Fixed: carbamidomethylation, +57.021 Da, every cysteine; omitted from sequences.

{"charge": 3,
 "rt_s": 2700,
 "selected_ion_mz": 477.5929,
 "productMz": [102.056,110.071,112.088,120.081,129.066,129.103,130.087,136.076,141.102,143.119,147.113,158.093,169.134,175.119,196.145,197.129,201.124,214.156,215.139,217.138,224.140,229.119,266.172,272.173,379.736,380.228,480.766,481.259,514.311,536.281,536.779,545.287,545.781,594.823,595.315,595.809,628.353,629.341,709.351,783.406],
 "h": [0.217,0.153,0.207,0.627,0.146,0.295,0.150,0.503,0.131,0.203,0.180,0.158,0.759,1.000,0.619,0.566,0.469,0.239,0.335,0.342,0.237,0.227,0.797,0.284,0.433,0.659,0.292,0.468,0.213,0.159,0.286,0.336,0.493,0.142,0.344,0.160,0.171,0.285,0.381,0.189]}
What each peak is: 175.12: y1 | 266.17: y4²⁺ | 380.23: y6²⁺ | 481.26: y8²⁺ | 545.78: y9²⁺ | 595.32: y10²⁺ | 158.09: y1-NH3 | 514.31: y4-NH3 | 628.35: y5-H2O | 629.34: y5-NH3 | 536.78: y9-H2O²⁺ | 224.14: b2-H2O | 214.16: a2 | 102.06: immonium E | 112.09: immonium R-NH3
Possible peptides:
1. QLVESDIN[+0.9840]SLRR [0.98]
PTMs: deamidation on N8; Molecular formula: C59H103N19O22; Monoisotopic mass: 1429.7525 Da; Error: +3.0 ppm; Share of listed intensity explained: 42%; Bond coverage: 6 of 11; Observed mass: 1429.757 Da; Stretches of unproven order: Q1-L2, S5-D6, I7-N8, S9-R11

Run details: This sample is of Homo sapiens origin. Digested with trypsin. Fragmentation was carried out by HCD.